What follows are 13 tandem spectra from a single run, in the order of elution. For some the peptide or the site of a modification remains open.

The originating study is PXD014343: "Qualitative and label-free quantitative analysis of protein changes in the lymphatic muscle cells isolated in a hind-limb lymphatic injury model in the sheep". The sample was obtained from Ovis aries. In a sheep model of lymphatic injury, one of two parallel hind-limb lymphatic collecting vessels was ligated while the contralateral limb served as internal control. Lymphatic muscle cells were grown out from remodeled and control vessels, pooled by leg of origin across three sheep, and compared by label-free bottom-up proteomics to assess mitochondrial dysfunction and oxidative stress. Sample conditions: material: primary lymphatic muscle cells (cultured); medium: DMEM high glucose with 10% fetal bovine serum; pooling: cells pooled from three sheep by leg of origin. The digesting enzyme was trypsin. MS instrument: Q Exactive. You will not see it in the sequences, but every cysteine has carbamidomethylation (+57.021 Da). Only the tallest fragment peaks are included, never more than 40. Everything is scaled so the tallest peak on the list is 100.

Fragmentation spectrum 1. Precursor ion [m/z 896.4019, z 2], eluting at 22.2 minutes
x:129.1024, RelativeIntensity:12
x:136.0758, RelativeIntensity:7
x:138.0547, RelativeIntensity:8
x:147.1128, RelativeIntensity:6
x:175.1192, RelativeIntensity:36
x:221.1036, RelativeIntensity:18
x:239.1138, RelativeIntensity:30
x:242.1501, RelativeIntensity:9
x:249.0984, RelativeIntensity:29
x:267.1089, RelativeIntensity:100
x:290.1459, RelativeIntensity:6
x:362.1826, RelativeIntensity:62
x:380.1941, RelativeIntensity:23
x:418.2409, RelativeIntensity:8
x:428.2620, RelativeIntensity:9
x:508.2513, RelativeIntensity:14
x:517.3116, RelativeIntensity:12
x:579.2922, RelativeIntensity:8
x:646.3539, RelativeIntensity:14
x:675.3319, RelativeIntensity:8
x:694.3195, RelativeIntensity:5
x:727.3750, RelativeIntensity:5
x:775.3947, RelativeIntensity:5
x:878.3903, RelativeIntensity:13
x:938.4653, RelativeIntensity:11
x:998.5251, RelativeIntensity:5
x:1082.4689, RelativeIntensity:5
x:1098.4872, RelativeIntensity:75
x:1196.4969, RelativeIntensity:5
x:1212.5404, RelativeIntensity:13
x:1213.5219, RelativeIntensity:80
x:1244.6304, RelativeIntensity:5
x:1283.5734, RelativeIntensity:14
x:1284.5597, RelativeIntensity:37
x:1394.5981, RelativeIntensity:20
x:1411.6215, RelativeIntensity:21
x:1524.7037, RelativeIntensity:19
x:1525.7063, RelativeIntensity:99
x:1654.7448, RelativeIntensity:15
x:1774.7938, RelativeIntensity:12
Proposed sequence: HELQAN(deam)CYEEVKDR (very strong, 99%)
Order not shown by the fragments: none
Explained peaks:
  175.1192 y1 +R
  290.1459 y2 +D
  418.2409 y3 +K
  517.3116 y4 +V
  646.3539 y5 +E
  775.3947 y6 +E
  938.4653 y7 +Y
  1098.4872 y8 +C
  1213.5219 y9 +N(deam)
  1284.5597 y10 +A
  1525.7063 y12 +LQ
  1654.7448 y13 +E
  267.1089 b2 +HE
  380.1941 b3 +L
  508.2513 b4 +Q
  579.2922 b5 +A
  694.3195 b6 +N(deam)
  1196.4969 y9-NH3
  1394.5981 y11-H2O
  249.0984 b2-H2O
  362.1826 b3-H2O
  239.1138 a2
  242.1501 int LQ
  136.0758 imm. Y

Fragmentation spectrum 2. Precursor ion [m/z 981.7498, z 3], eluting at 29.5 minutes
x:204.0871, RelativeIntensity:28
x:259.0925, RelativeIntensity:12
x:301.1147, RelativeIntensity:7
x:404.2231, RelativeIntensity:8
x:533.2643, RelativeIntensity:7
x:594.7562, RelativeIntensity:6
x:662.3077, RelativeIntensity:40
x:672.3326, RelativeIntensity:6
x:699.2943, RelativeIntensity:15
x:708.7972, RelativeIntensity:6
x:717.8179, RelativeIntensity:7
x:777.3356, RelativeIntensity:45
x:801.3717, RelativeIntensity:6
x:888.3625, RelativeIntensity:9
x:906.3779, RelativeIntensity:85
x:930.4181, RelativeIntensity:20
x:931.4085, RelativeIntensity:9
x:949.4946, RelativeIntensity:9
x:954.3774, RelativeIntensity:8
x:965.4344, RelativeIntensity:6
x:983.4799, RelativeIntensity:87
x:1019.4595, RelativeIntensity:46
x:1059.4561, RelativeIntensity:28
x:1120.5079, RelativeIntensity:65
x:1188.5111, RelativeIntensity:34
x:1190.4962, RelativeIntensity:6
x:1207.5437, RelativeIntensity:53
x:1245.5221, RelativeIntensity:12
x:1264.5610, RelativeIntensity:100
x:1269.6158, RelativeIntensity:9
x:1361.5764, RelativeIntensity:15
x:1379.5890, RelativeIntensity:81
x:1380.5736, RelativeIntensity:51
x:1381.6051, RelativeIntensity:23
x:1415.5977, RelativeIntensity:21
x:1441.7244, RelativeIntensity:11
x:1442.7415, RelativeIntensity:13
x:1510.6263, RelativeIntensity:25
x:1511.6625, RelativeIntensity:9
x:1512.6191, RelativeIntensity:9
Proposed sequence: KREEEEEEEGSTMN(deam)GSTIEDEEQTR (strong, 90%)
Order not shown by the fragments: K1-E5, S11-T12, Q23-R25
Explained peaks:
  404.2231 y3 +QTR
  533.2643 y4 +E
  662.3077 y5 +E
  777.3356 y6 +D
  906.3779 y7 +E
  1019.4595 y8 +I
  1120.5079 y9 +T
  1207.5437 y10 +S
  1264.5610 y11 +G
  1379.5890 y12 +N(deam)
  1510.6263 y13 +M
  672.3326 b5
  801.3717 b6 +E
  930.4181 b7 +E
  1059.4561 b8 +E
  1188.5111 b9 +E
  594.7562 b9++
  1245.5221 b10 +G
  888.3625 y7-H2O
  1361.5764 y12-H2O
  1415.5977 b12-H2O
  708.7972 b12-NH3++
  954.3774 b17-NH3++
  259.0925 int EE

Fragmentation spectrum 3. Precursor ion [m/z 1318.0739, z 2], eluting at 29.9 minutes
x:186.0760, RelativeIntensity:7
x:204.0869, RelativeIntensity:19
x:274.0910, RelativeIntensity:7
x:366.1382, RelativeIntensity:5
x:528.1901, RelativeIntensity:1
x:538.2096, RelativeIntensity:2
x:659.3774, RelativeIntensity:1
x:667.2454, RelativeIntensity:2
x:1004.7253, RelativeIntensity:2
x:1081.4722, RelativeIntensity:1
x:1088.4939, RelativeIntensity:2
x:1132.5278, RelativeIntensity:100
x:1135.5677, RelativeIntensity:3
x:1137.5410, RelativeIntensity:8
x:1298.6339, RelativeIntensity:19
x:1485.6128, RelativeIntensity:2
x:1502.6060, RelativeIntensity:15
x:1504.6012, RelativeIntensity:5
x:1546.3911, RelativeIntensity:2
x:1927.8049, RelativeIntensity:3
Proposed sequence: unassigned

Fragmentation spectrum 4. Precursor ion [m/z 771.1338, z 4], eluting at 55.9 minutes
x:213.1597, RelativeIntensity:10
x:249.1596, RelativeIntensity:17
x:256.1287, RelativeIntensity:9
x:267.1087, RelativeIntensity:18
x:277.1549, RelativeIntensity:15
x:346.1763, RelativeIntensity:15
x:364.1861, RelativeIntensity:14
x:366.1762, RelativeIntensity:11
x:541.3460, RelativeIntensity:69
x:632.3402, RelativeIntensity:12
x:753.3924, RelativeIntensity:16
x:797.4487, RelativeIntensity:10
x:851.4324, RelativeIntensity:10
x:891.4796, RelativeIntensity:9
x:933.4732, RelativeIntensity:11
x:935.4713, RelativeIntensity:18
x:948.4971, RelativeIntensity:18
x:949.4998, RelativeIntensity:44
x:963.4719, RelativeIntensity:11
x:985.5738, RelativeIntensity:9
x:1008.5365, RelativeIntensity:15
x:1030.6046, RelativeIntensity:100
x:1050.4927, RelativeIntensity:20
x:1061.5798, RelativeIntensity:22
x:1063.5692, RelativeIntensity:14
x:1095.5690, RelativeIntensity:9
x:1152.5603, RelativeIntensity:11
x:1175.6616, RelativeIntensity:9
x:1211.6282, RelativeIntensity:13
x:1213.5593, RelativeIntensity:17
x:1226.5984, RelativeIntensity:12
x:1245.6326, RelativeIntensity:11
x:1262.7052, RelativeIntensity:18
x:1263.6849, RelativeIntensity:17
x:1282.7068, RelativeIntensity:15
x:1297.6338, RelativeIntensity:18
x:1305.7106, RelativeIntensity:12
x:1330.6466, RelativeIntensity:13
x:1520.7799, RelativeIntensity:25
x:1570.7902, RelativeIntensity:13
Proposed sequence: HEVLKEN(deam)GVTHPIDYHTTDYVDEIKK (weak, 55%)
Explained peaks:
  1211.6282 y10
  267.1087 b2 +HE
  366.1762 b3 +V
  851.4324 b7
  1245.6326 b11
  1570.7902 b14 +PID
  1330.6466 y11-H2O

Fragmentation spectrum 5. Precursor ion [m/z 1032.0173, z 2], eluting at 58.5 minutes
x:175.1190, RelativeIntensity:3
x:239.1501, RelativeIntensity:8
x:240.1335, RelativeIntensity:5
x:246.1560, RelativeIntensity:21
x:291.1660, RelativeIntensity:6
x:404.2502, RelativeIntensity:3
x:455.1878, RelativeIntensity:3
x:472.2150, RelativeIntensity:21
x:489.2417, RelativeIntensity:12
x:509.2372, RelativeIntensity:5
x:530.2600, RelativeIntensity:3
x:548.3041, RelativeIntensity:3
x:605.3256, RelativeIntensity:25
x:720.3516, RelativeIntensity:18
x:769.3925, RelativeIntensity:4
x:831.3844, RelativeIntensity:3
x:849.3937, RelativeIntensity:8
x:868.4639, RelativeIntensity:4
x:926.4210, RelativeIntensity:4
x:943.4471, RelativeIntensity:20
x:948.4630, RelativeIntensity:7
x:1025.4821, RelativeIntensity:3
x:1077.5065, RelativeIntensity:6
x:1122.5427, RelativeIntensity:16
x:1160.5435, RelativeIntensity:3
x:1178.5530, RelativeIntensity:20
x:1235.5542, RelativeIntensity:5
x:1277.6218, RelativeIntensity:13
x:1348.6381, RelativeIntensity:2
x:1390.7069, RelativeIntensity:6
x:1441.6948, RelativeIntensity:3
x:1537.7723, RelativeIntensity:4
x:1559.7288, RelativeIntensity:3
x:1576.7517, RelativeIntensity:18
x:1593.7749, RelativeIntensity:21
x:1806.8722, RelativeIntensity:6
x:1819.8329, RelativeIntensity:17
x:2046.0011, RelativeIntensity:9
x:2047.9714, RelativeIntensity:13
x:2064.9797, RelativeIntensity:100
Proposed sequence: QKGPDFLVTEVEN(deam)GGSLGSK (very strong, 99%)
Order not shown by the fragments: Q1-K2, G3-D5, G15-S16, G18-K20
Explained peaks:
  291.1660 y3 +GSK
  404.2502 y4 +L
  548.3041 y6 +GS
  605.3256 y7 +G
  720.3516 y8 +N(deam)
  849.3937 y9 +E
  948.4630 y10 +V
  1077.5065 y11 +E
  1178.5530 y12 +T
  1277.6218 y13 +V
  1390.7069 y14 +L
  1537.7723 y15 +F
  769.3925 y15++
  1806.8722 y18 +GPD
  831.3844 y9-H2O
  1160.5435 y12-H2O
  239.1501 b2-H2O
  240.1335 b2-NH3
  509.2372 b5-NH3
  868.4639 b8-NH3
  1441.6948 b13-NH3

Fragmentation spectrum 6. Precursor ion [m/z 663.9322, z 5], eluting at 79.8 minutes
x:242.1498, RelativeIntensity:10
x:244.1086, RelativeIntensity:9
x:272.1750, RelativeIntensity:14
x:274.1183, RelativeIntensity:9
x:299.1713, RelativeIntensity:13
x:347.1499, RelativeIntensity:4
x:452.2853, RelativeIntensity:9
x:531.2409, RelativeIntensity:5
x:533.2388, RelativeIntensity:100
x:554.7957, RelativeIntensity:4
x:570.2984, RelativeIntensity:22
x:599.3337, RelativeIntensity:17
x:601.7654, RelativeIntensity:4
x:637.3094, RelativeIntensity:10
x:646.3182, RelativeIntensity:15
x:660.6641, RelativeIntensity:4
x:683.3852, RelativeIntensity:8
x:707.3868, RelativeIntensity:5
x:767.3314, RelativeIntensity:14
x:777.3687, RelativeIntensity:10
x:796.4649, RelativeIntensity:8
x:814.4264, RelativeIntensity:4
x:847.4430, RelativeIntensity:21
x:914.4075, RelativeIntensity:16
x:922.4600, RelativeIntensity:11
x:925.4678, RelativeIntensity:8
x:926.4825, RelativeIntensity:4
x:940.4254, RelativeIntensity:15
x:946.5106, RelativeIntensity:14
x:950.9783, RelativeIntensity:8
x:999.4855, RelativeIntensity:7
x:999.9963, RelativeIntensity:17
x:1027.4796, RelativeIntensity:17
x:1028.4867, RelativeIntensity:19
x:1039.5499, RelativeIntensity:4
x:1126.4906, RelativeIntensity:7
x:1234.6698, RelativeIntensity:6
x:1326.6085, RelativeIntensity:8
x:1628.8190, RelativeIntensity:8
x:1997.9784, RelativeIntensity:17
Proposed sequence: VNHQTGPIVWGEPGTN(deam)GQHAFYQLIHQGTK (strong, 85%)
Order not shown by the fragments: V1-G6, P7-I8, W10-E12, T15-N16, G17-A20, F21-Q23, H26-K30
Explained peaks:
  570.2984 y5
  683.3852 y6 +I
  796.4649 y7 +L
  1234.6698 y10 +FYQ
  814.4264 y14++
  922.4600 y16++ +TN(deam)
  950.9783 y17++ +G
  1997.9784 y18 +P
  999.4855 y18++
  637.3094 b6
  847.4430 b8 +PI
  946.5106 b9 +V

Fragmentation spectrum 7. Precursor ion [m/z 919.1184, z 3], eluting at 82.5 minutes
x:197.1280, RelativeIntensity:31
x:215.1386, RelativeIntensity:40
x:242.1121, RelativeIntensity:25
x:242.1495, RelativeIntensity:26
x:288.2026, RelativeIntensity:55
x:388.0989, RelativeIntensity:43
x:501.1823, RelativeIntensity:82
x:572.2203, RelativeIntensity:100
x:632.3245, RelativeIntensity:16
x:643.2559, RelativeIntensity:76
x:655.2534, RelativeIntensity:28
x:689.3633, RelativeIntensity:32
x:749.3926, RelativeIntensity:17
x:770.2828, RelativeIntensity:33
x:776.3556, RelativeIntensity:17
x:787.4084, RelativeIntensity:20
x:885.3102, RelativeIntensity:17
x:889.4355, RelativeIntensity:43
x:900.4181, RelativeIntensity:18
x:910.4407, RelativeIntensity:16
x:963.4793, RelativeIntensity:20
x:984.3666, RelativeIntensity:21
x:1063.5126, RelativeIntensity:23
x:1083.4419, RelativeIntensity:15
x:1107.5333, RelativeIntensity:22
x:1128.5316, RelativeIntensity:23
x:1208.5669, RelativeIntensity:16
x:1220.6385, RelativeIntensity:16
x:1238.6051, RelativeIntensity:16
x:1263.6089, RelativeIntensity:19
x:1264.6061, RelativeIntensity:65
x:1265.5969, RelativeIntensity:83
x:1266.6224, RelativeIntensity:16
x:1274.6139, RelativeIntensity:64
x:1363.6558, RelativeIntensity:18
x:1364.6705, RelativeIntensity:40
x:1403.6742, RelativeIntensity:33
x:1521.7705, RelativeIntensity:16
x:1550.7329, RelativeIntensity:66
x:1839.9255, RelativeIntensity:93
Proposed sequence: SLISMDEIN(deam)KQLIFSTEDNGKENK with an M+1 precursor (very weak, 20%); or SLISMDEINKQ(deam)LIFSTEDNGKENK with an M+1 precursor (very weak, 15%); or SLISMDEINKQLIFSTEDN(deam)GKENK with an M+1 precursor (very weak, 5%); or SLISMDEINKQLIFSTEDNGKENK with an M+2 precursor (very weak, 5%)
Deamidation and a 13C precursor both add about 1 Da.
Explained peaks (top candidate):
  689.3633 y6
  776.3556 b7
  889.4355 b8 +I
  1363.6558 y12-H2O
  1238.6051 b22-H2O++
  1364.6705 y12-H2O M+1

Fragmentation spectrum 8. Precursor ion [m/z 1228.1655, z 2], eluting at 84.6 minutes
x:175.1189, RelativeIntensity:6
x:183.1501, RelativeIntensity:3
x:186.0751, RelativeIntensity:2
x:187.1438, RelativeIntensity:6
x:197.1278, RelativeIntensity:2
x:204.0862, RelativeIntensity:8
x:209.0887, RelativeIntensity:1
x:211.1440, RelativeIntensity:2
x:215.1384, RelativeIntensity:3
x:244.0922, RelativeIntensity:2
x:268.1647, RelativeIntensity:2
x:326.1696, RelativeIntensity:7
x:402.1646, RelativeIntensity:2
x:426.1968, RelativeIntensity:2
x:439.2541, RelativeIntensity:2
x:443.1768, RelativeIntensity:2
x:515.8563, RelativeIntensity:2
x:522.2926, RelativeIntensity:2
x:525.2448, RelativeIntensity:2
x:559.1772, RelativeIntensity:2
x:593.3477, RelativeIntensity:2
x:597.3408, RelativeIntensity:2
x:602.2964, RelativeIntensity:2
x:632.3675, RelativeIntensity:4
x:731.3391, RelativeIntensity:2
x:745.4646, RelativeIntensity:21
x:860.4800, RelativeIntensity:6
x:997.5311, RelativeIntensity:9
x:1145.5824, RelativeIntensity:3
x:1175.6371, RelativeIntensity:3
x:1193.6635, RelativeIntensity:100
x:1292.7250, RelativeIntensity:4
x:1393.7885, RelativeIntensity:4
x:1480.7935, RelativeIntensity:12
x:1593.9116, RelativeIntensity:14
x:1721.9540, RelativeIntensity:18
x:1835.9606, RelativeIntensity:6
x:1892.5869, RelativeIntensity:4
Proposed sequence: TIIGSFN(deam)GALSTVPVHDLGSTVIR (strong, 90%)
Order not shown by the fragments: T1-I2, I3-N7, G8-A9, P14-V15, G19-I23
Explained peaks:
  175.1189 y1 +R
  632.3675 y6
  745.4646 y7 +L
  860.4800 y8 +D
  997.5311 y9 +H
  1193.6635 y11 +PV
  1292.7250 y12 +V
  1393.7885 y13 +T
  1480.7935 y14 +S
  1593.9116 y15 +L
  1721.9540 y17 +GA
  215.1384 b2 +TI
  1175.6371 y11-H2O
  197.1278 b2-H2O
  1145.5824 b12-H2O
  187.1438 a2
  244.0922 int N(deam)GA

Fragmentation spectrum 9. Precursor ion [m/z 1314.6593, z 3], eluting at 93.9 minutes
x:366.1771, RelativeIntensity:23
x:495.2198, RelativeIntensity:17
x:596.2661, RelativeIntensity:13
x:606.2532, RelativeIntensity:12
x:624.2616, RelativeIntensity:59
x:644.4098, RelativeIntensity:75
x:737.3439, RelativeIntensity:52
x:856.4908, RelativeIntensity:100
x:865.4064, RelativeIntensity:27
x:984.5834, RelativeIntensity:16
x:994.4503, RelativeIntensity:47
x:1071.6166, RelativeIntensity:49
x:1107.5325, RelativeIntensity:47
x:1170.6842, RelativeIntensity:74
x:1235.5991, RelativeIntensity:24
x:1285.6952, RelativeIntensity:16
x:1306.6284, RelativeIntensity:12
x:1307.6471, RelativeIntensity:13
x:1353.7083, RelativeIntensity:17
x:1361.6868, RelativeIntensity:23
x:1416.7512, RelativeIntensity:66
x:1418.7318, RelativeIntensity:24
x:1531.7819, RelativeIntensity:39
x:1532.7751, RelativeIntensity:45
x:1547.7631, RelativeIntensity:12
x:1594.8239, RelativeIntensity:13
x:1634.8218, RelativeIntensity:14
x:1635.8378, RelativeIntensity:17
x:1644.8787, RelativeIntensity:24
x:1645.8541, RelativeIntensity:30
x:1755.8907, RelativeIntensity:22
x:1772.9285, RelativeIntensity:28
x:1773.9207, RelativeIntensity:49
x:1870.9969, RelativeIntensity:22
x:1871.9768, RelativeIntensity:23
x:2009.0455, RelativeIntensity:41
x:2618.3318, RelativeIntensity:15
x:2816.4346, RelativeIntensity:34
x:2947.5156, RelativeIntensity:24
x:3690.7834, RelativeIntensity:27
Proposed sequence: LHDEEIQELQAQIQEQHVQIDMDVSKPDLTAALR with an M+1 precursor (strong, 90%)
Protein match: Vimentin (JEQ12_004197, A0A6P3EK74) | Order not shown by the fragments: L1-H2, Q12-I13, Q14-Q16, P27-D28, L29-R34
Explained peaks:
  644.4098 y6
  856.4908 y8 +PD
  984.5834 y9 +K
  1071.6166 y10 +S
  1170.6842 y11 +V
  1285.6952 y12 +D
  1416.7512 y13 +M
  1531.7819 y14 +D
  1644.8787 y15 +I
  1772.9285 y16 +Q
  1871.9768 y17 +V
  2009.0455 y18 +H
  1353.7083 y24++
  2947.5156 y26 +LQ
  3690.7834 y32
  366.1771 b3 +LHD
  495.2198 b4 +E
  624.2616 b5 +E
  737.3439 b6 +I
  865.4064 b7 +Q
  994.4503 b8 +E
  1107.5325 b9 +L
  1235.5991 b10 +Q
  1306.6284 b11 +A
  1547.7631 b13 +QI
  1755.8907 y16-NH3
  2618.3318 y23-NH3
  2816.4346 y25-H2O
  606.2532 b5-H2O
  596.2661 a5
  1532.7751 y14 M+1
  1773.9207 y16 M+1

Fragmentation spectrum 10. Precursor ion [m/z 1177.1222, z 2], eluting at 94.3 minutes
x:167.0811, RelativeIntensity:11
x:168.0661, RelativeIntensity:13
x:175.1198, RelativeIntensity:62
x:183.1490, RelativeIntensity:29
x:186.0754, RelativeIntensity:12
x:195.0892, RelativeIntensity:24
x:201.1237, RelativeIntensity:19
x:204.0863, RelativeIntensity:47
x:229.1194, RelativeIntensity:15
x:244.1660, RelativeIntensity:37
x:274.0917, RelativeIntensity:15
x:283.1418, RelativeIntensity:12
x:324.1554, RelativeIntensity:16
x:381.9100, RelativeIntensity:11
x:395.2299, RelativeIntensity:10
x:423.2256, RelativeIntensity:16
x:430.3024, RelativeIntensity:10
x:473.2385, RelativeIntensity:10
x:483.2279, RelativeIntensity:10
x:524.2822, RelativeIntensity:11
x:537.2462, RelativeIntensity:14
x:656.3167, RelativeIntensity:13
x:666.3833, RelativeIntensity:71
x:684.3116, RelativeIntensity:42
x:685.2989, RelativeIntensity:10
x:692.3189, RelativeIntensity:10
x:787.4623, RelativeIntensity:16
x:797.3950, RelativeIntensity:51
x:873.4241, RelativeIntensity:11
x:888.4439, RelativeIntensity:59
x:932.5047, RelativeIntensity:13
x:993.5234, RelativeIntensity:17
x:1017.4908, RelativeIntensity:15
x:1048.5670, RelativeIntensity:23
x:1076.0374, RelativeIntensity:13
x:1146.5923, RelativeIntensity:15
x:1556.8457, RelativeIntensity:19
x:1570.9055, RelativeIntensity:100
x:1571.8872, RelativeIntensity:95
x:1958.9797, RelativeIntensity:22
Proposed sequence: LNDGHFIPVLGFGTFAPPEVPK with an M+1 precursor (strong, 90%)
Order not shown by the fragments: L1-H5, P8-V9, L10-A16, P17-V20, P21-K22
Explained peaks:
  244.1660 y2 +PK
  666.3833 y6
  537.2462 b5
  684.3116 b6 +F
  797.3950 b7 +I
  993.5234 b9 +PV
  1146.5923 b11-NH3
  656.3167 a6
  324.1554 int PPE
  423.2256 int PPEV

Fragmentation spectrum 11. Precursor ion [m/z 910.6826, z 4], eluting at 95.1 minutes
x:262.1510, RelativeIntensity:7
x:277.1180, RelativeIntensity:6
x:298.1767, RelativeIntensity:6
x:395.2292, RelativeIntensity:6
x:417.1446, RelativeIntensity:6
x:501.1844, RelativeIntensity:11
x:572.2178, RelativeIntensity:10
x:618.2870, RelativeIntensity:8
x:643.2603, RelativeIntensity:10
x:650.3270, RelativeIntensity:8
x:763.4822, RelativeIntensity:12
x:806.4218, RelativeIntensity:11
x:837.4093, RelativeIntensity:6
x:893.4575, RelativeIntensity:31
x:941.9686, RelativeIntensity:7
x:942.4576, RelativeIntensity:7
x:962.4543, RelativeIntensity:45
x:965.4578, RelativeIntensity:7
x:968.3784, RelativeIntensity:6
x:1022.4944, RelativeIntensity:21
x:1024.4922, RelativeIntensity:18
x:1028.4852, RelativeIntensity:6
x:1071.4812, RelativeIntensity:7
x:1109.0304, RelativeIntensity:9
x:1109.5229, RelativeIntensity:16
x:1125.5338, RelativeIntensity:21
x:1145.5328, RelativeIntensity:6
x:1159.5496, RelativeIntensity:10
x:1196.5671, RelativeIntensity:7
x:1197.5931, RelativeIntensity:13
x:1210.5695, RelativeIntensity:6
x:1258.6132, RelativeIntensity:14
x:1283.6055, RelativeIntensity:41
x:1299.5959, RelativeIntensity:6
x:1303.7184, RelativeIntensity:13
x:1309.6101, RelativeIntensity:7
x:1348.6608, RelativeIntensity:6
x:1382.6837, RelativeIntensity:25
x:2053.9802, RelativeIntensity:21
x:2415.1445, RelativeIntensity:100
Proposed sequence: no peptide assigned

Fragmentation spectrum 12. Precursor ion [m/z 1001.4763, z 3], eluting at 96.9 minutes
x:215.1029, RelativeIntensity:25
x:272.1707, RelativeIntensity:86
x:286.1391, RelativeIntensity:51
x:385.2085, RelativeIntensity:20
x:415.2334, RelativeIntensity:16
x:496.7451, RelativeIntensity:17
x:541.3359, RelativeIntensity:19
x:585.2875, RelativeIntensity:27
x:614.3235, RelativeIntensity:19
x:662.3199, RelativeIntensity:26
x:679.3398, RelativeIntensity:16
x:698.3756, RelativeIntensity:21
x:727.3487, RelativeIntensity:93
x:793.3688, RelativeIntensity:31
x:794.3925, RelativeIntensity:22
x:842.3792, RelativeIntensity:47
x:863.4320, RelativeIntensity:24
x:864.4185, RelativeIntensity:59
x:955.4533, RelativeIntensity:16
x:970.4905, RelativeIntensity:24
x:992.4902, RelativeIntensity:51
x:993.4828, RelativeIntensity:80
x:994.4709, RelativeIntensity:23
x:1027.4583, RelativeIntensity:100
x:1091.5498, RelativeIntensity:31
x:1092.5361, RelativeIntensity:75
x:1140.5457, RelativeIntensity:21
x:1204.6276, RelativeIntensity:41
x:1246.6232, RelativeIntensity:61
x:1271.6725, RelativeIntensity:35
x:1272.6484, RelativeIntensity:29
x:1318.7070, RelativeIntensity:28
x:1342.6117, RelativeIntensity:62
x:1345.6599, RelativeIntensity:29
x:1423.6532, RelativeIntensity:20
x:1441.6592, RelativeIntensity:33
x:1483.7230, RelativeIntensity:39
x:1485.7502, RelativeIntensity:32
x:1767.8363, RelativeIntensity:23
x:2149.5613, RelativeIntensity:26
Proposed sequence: DVAVAELSQQGCTVTVSDLYAMNFEPR with an M+2 precursor (strong, 95%)
Protein match: N-ribosyldihydronicotinamide:quinone dehydrogenase 2 (NQO2, A0AC11CX55) | Order not shown by the fragments: D1-V2, A5-E6, S8-T15, S17-D18, N23-E25, P26-R27
Explained peaks:
  272.1707 y2 +PR
  662.3199 y5 +NFE
  793.3688 y6 +M
  864.4185 y7 +A
  1027.4583 y8 +Y
  1140.5457 y9 +L
  1342.6117 y11 +SD
  1441.6592 y12 +V
  215.1029 b2 +DV
  286.1391 b3 +A
  385.2085 b4 +V
  585.2875 b6 +AE
  698.3756 b7 +L
  1423.6532 y12-H2O

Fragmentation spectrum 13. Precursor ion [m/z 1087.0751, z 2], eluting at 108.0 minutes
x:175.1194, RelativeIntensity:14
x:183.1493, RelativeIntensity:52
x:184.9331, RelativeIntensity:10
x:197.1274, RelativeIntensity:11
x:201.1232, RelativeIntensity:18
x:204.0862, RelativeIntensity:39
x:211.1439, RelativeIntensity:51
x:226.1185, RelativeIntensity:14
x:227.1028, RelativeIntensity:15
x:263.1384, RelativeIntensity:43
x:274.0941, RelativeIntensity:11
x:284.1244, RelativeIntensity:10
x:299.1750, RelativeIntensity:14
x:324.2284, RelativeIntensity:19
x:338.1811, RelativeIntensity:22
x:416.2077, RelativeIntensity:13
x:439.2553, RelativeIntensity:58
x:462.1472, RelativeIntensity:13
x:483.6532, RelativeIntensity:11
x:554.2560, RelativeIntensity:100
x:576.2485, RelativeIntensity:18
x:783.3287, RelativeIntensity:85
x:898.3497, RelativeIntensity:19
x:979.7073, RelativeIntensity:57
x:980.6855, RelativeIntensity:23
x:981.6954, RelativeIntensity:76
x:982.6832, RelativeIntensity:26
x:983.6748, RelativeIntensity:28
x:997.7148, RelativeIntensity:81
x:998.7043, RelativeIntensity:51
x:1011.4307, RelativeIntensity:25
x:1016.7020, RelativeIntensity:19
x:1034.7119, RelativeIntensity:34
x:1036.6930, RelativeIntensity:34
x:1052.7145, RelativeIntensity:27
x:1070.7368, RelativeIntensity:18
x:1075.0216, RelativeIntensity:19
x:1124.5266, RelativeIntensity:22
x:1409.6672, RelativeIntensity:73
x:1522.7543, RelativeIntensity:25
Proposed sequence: LVPLLDIGDIIIDGGN(deam)SEYR (strong, 90%)
Order not shown by the fragments: L1-D6, G8-I10, G14-N16, S17-E18
Explained peaks:
  175.1194 y1 +R
  338.1811 y2 +Y
  554.2560 y4 +SE
  783.3287 y7 +GGN(deam)
  898.3497 y8 +D
  1011.4307 y9 +I
  1124.5266 y10 +I
  1409.6672 y13 +GDI
  1522.7543 y14 +I
  324.2284 int PLL
  439.2553 int PLLD